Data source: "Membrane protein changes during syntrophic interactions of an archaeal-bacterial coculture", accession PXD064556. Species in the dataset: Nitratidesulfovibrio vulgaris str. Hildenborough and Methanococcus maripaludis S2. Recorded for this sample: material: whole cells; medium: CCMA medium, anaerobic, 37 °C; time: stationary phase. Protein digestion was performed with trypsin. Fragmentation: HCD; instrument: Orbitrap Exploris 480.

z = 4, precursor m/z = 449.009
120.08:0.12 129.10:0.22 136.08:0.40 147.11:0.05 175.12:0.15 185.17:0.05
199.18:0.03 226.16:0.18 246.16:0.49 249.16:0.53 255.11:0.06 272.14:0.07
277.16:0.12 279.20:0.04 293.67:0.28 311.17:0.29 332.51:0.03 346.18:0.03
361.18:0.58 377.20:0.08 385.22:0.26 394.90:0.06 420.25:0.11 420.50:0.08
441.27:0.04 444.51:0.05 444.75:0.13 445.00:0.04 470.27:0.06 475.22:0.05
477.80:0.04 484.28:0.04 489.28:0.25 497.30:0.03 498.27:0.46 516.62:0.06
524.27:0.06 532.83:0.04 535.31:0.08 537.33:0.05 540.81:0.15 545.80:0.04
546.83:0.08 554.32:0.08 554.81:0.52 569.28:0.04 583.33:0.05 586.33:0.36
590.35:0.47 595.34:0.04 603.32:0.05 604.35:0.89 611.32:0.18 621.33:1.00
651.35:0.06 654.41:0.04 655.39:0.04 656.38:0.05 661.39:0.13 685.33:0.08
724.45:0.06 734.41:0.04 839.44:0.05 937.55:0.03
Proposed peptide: DRLPEIDRLVPKDAR
Estimated confidence: secure
Runners-up: none close
Molecular formula: C77H133N25O24 | Share of listed intensity explained: 55% | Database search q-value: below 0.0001
Fragment ions: 175.12 [y1], 226.16 [internal PK], 246.16 [y2], 255.11 [b2-NH3], 272.14 [b2], 293.67 [y5++], 332.51 [b8+++], 361.18 [y3], 385.22 [b3], 394.90 [y10+++], 420.25 [y14++++], 420.50 [y14++++ M+1], 444.51 [precursor-H2O++++], 444.75 [precursor-NH3++++], 445.00 [precursor-NH3++++ M+1], 470.27 [y12+++], 477.80 [y8++], 489.28 [y4], 498.27 [b8++], 516.62 [b13+++], 535.31 [y9++], 545.80 [b9-H2O++], 554.81 [b9++], 586.33 [y5], 595.34 [b10-H2O++], 604.35 [b10++], 611.32 [b5], 656.38 [y11++], 839.44 [b7]
Further peaks fit a co-eluting peptide: YLPFTEK, 2+, precursor 449.24. Ions: 147.11 [y1], 277.16 [b2], 377.20 [y3], 524.27 [y4], 621.33 [y5], 734.41 [y6]